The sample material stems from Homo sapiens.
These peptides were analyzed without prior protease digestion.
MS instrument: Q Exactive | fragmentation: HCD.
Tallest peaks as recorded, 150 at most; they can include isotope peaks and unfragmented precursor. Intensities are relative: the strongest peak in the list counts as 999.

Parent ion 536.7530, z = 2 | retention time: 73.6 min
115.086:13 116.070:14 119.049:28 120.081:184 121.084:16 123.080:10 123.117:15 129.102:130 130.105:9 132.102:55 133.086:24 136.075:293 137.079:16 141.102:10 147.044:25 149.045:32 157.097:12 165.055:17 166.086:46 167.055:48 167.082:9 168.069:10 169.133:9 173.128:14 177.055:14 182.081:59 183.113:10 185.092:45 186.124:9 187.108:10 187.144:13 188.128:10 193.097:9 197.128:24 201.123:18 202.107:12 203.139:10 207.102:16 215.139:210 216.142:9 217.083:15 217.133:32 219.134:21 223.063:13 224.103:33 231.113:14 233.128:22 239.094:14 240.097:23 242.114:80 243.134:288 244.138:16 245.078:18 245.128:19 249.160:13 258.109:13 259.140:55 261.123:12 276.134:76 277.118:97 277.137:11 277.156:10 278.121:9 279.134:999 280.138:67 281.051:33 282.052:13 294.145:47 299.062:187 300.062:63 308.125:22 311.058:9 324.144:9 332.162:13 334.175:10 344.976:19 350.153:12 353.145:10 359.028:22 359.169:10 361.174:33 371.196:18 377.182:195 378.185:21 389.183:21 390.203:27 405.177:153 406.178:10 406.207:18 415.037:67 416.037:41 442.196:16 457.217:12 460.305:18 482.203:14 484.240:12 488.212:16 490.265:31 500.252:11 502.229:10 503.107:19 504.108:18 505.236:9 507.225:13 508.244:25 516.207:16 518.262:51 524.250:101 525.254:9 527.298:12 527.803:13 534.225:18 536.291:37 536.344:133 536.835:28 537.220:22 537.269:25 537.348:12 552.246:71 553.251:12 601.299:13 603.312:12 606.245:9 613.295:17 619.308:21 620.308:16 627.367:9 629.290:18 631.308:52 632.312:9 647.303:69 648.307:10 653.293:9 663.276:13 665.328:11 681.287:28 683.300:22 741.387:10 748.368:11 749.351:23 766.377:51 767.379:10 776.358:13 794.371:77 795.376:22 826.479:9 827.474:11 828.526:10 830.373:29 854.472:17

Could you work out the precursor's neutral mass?
Neutral mass = 2 × (m/z − 1.00728) = 1071.491 Da.

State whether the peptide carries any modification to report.
Modifications to report: none.

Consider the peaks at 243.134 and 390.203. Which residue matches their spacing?
Here the gap is 147.069, a match for phenylalanine (F) with its residue mass of 147.068.

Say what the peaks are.
* 182.081 = y1
* 279.134 = y2
* 442.196 = y3
* 683.300 = y6
* 830.373 = y7
* 243.134 = b2
* 390.203 = b3
* 631.308 = b6
* 794.371 = b7
* 261.123 = y2-H2O
* 613.295 = b6-H2O
* 776.358 = b7-H2O
* 215.139 = a2
* 603.312 = a6
* 766.377 = a7
* 157.097 = internal PS-CO
* 167.082 = internal PS-H2O
* 185.092 = internal PS
* 217.133 = internal FP-CO
* 224.103 = internal PSG-H2O
* 242.114 = internal PSG
* 245.128 = internal FP
* 277.118 = internal EF
* 308.125 = internal SGY
* 332.162 = internal FPS
* 389.183 = internal FPSG
* 405.177 = internal PSGY
* 502.229 = internal PSGYP
* 120.081 = imm. F
* 136.075 = imm. Y
* 121.084 = imm. F isotope
* 137.079 = imm. Y isotope
* 216.142 = a2 isotope
* 244.138 = b2 isotope
* 278.121 = internal EF isotope
* 280.138 = y2 isotope
* 406.178 = internal PSGY isotope
* 632.312 = b6 isotope
* 767.379 = a7 isotope
* 795.376 = b7 isotope

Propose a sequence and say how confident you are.
LEFPSGYPY (prob. 0.98)